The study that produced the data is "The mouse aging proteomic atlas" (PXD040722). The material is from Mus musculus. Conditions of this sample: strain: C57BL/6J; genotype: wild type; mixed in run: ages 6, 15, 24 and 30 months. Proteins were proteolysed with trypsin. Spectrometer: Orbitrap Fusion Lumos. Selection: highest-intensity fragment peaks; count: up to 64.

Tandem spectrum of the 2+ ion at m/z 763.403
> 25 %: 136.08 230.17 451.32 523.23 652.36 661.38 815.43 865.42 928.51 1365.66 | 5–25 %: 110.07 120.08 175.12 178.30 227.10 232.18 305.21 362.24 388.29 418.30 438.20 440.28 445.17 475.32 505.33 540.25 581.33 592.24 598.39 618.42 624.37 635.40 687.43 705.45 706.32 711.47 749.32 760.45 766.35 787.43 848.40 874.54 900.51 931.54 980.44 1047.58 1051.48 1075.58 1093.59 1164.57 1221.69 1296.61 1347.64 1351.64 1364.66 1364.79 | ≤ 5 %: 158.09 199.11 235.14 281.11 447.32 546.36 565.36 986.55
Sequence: (tmtpro)-GIADVPEW(diox)FR
Reliability: very likely
Formula: C64[13C]7H105N15[15N]2O20; Monoisotopic mass: 1524.7897 Da; Bonds covered: 7 of 9; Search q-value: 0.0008; Protein: Acetoacetyl-CoA synthetase (Aacs, Q9D2R0); Position in protein: 86-95; Organism: Mus musculus; Measured neutral mass: 1524.791 Da; Order taken from the database: P6-E7, W8-F9
Annotation:
  120.08 immonium F
  158.09 y1-NH3
  175.12 y1
  305.21 tag ion
  362.24 b1
  445.17 int. PEW(diox)
  447.32 a2
  475.32 b2
  523.23 y3-NH3
  540.25 y3
  546.36 b3
  592.24 int. PEW(diox)F
  661.38 b4
  749.32 y5-NH3
  760.45 b5
  766.35 y5
  848.40 y6-NH3
  865.42 y6
  980.44 y7
  986.55 b7
  1051.48 y8
  1164.57 y9